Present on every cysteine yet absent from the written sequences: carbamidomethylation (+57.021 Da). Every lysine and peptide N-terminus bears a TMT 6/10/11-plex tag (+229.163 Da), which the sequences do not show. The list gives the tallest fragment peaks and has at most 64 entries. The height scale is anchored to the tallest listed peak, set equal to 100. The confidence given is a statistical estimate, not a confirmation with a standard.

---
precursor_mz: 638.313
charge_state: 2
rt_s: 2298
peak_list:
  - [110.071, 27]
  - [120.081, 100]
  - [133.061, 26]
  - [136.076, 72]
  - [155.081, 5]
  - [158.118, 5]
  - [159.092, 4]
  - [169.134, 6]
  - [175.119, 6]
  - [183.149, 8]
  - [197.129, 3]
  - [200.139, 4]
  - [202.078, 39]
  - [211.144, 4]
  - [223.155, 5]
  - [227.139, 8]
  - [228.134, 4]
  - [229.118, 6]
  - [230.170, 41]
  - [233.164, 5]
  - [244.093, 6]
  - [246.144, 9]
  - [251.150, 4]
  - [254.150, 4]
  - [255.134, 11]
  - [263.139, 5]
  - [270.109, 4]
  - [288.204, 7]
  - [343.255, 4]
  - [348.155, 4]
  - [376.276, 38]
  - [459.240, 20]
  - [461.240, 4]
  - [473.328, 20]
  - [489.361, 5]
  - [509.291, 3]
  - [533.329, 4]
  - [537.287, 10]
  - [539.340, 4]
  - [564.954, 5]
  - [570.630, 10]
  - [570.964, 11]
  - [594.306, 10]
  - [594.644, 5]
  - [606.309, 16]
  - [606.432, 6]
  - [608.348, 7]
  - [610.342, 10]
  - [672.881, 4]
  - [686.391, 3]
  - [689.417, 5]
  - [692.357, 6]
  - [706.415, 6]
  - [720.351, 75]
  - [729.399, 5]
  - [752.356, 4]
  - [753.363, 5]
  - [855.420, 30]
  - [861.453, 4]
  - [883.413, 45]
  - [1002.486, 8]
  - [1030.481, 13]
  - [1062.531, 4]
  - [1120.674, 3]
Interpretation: NDFNYFLN, probability 99%
Formula: C57[13C]4H83N12[15N]O17
Theoretical neutral mass: 1274.6134 Da
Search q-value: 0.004
Protein match: TonB-dependent receptor (EU348_04490, A0A411DJE1)
Cleavage: one end was not made by the enzyme
Residues whose order the peaks leave open: N1-D2
Fragment ions: 133.061 y1+, 246.144 y2+, 459.240 b2+, 606.309 b3+, 720.351 b4+, 883.413 b5+, 1030.481 b6+, 228.134 y2-H2O+, 229.118 y2-NH3+, 692.357 a4+, 855.420 a5+, 1002.486 a6+, 120.081 Imm-F, 136.076 Imm-Y, 230.170 cleaved tag

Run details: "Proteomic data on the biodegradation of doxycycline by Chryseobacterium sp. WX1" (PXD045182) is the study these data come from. The sample is from Chryseobacterium sp. P567. Sample conditions: strain: WX1; material: cells; time: 24 h; medium: doxycycline degradation medium. The proteins underwent trypsin digestion. Acquisition details: instrument Orbitrap Exploris 480, fragmentation HCD.